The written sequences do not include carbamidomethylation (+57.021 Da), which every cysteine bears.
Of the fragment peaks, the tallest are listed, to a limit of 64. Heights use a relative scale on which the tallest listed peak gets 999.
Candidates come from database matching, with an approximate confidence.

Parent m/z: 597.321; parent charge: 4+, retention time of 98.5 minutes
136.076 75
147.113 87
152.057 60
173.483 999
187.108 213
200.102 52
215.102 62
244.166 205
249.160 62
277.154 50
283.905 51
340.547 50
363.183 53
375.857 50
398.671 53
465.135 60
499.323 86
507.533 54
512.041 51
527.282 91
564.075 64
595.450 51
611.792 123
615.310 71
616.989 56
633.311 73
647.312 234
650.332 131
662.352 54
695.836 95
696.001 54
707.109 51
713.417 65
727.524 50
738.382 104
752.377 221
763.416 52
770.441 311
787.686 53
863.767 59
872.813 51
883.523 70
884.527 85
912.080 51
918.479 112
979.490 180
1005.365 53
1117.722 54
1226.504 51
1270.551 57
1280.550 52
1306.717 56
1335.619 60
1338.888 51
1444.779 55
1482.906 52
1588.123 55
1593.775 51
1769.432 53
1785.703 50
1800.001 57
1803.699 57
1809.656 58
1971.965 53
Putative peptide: KKFEEAM[Oxidation]DINAPLLGDVAALPK (fairly confident, 90%)
Formula: C107H176N26O33S | Monoisotopic mass: 2385.2614 Da | Share of listed intensity explained: 28% | Cleavages seen: 10 of 21 | Protein: RanBD1 domain-containing protein (CHLRE_09g394450v5, A0A2K3DD98) | Protein's organism: Chlamydomonas reinhardtii | Observed mass: 2385.255 Da
Fragment annotation: y1 = 147.11 | y2 = 244.17 | y5 = 499.32 | b10^2 = 611.79 | b11^2 = 647.31 | b5 = 662.35 | b12^2 = 695.84 | y7 = 713.42 | b13^2 = 752.38 | y8 = 770.44 | y9 = 883.52 | y18-H2O^2 = 918.48

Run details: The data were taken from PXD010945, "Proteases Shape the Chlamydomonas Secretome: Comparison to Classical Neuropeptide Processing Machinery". The biological source of the sample is Chlamydomonas reinhardtii. Sample conditions: material: soluble secretome of mating gametes; extract: SDS-PAGE gel slice, tryptic digest. Digestion: trypsin. Spectra from Orbitrap Fusion, fragmentation method HCD.